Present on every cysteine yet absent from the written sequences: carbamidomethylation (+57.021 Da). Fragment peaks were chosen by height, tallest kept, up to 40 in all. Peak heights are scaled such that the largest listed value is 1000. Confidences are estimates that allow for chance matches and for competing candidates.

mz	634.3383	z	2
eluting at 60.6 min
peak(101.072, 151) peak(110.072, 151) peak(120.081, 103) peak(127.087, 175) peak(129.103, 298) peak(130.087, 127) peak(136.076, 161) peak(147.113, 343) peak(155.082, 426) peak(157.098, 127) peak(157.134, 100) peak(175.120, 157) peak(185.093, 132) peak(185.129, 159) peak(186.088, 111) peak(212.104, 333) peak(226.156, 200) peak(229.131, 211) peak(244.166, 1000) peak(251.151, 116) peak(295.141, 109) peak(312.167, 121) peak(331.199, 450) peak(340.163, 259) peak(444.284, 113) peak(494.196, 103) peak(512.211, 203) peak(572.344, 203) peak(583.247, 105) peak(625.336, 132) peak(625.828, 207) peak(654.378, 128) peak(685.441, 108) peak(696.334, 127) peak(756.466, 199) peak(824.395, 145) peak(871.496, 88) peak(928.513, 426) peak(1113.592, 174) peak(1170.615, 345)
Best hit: PGGQGDAIQLSPK - 0.99
Precursor error: +4.1 ppm
Bonds covered: 12 of 12
Source protein: Rho guanine nucleotide exchange factor 16 (ARHGEF16, Q5VV41)
Protein positions: 164-176
Protein's organism: Homo sapiens
Neutral mass: 1266.662 Da
Fragment annotation: imm(Q) 101.07; a(2) 127.09; y(1)-H2O 129.10; y(1)-NH3 130.09; y(1) 147.11; b(2) 155.08; internal SP-CO 157.10; internal AI-CO 157.13; internal SP 185.09; internal AI 185.13; internal GQ 186.09; b(3) 212.10; y(2)-H2O 226.16; y(2) 244.17; a(4) 312.17; y(3) 331.20; b(4) 340.16; y(4) 444.28; b(6)-H2O 494.20; b(6) 512.21; y(5) 572.34; b(7) 583.25; precursor-H2O++ 625.34; precursor-NH3++ 625.83; b(8) 696.33; y(7) 756.47; b(9) 824.40; y(8) 871.50; y(9) 928.51; y(11) 1113.59; y(12) 1170.62

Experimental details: Material from Homo sapiens was analysed. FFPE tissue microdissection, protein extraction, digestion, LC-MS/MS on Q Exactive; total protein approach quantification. Recorded for this sample: material: colorectal tissue, microdissected cells (FFPE); clinical group: adenoma. The peptides come from proteins digested with trypsin. Note that fragmentation was by HCD.